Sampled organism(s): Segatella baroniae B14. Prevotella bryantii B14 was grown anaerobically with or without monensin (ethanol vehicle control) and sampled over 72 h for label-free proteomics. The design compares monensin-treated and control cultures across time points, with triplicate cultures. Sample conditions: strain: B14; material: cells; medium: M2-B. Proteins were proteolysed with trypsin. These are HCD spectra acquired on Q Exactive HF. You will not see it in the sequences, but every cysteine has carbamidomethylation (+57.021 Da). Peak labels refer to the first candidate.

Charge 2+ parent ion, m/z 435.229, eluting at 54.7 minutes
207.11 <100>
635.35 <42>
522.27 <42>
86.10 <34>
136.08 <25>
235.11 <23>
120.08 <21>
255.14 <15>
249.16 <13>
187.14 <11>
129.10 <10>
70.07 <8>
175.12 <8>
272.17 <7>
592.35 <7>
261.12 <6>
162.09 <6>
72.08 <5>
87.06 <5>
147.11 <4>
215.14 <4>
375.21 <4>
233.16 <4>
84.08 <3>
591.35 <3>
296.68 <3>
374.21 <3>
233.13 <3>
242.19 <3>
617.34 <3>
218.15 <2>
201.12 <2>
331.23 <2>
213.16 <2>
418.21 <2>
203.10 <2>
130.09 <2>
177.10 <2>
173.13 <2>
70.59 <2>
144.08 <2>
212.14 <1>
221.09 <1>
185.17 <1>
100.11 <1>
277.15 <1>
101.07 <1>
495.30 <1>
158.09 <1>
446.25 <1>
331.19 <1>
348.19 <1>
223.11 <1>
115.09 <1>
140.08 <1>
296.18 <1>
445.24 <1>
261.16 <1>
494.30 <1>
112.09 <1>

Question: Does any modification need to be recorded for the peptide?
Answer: Modifications to report: none.

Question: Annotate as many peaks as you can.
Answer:
175.12 y1
272.17 y2
522.27 y4
635.35 y5
235.11 b2
348.19 b3
158.09 y1-NH3
255.14 y2-NH3
418.21 y3-NH3
617.34 y5-H2O
207.11 a2
173.13 internal LS-CO
201.12 internal LS
233.13 internal YP-CO
233.16 internal FL-CO
261.12 internal YP
261.16 internal FL
70.07 P immonium
86.10 L/I immonium
112.09 R-NH3 immonium
120.08 F immonium
136.08 Y immonium

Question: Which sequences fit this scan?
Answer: SFLSYPR 90%

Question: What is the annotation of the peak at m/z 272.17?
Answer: Identity of m/z 272.17: y2 - the last 2 residues (PR), charge 1+.

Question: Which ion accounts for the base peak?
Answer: Ion: a2. m/z: 207.11. Corresponds to the first 2 residues (SF), charge 1+, minus CO.